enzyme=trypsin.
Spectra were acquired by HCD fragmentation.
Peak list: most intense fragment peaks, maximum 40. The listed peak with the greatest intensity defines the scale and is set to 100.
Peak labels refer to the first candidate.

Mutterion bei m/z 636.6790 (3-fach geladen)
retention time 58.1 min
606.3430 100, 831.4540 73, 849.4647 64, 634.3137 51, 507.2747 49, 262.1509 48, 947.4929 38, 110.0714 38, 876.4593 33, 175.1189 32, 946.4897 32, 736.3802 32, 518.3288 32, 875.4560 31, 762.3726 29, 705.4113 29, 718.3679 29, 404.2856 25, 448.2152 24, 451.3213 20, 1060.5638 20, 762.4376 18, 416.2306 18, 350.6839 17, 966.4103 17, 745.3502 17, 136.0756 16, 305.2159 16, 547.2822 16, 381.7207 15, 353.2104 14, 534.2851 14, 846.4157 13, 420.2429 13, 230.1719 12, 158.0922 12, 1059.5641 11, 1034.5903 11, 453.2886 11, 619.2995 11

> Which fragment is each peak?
[(175.1189, "y1"), (262.1509, "y2"), (448.2152, "y4"), (547.2822, "y5"), (634.3137, "y6"), (762.3726, "y7"), (875.4560, "y8"), (946.4897, "y9"), (507.2747, "b2"), (606.3430, "b3"), (705.4113, "b4"), (762.4376, "b5"), (849.4647, "b6"), (158.0922, "y1-NH3"), (745.3502, "y7-NH3"), (831.4540, "b6-H2O"), (305.2159, "intact tag"), (876.4593, "y8 13C"), (947.4929, "y9 13C")]

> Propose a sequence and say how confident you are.
- [TMTpro]-SDVVGSLALQSVGESR | highly likely, 90%

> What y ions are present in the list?
y1, y2, y4, y5, y6, y7, y8 and y9.

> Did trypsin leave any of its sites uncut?
It has none.

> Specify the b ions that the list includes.
b2, b3, b4, b5 and b6.

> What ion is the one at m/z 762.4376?
That's b5 at m/z 762.4376, in other words the first 5 residues (SDVVG), charge 1+.